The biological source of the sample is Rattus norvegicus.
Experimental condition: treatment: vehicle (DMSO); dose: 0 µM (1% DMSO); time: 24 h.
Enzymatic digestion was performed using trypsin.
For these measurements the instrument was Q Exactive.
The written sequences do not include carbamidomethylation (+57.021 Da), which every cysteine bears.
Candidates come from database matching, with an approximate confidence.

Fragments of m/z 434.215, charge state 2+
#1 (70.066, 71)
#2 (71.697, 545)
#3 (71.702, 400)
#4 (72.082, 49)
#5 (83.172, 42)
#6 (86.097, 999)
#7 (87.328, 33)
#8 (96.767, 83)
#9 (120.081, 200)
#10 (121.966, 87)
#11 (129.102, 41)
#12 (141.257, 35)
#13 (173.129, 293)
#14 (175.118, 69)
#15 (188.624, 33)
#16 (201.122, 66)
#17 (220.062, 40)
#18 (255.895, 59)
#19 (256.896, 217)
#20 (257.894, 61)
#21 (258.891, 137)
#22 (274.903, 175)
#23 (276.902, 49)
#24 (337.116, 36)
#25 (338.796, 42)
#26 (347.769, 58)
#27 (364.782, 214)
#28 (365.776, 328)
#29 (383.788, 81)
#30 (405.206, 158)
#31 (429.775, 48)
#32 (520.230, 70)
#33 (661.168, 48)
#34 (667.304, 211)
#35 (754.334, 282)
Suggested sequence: LSFDTER
Probability correct: 99%
Elemental formula: C37H58N10O14
Theoretical neutral mass: 866.4134 Da
Explained intensity: 44%
Bond coverage: 5 of 6
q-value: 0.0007
Precursor neutral mass: 866.415 Da
Peak identities:
Imm-L/I	86.10
Imm-F	120.08
a2+	173.13
y1+	175.12
b2+	201.12
y3+	405.21
y4+	520.23
y5+	667.30
y6+	754.33